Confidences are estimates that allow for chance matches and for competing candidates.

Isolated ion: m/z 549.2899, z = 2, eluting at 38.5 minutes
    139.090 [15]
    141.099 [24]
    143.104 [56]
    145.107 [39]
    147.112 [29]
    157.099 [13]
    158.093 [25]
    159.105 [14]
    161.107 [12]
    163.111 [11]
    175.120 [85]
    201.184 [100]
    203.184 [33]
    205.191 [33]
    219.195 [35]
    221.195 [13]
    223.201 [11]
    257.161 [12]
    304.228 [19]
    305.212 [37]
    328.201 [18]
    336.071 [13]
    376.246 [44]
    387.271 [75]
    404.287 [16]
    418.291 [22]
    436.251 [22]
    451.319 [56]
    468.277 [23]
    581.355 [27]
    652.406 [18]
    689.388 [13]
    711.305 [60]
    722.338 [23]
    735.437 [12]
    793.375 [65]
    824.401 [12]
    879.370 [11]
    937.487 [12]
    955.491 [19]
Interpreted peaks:
* 175.120 = y1
* 387.271 = y3
* 722.338 = y6
* 376.246 = b1
* 711.305 = b4
* 824.401 = b5
* 158.093 = y1-NH3
* 257.161 = y2-NH3
* 336.071 = internal AC(+45.99)D
* 305.212 = cleaved tag
Best hit: (+304.21)-AAC(+45.99)DLVR
Est. probability: 0.90
PTMs: an iTRAQ 8-plex tag on the N-terminus and methylthio (MMTS) blocking on C3
Formula: C38[13C]7H80N13[15N]O13S2
Calculated monoisotopic mass: 1096.5676 Da
Error: -2.1 ppm
Backbone bonds with an ion: 4 of 6
Protein match: Exportin-2 (CSE1L, P55060)
Residues: 385-391
Observed mass: 1096.565 Da

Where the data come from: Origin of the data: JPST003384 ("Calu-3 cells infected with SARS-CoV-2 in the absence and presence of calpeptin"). Source organism: Homo sapiens. Sample conditions: strain: Calu-3; material: cells. Protease used: trypsin. Mass spectrometer: TripleTOF 5600.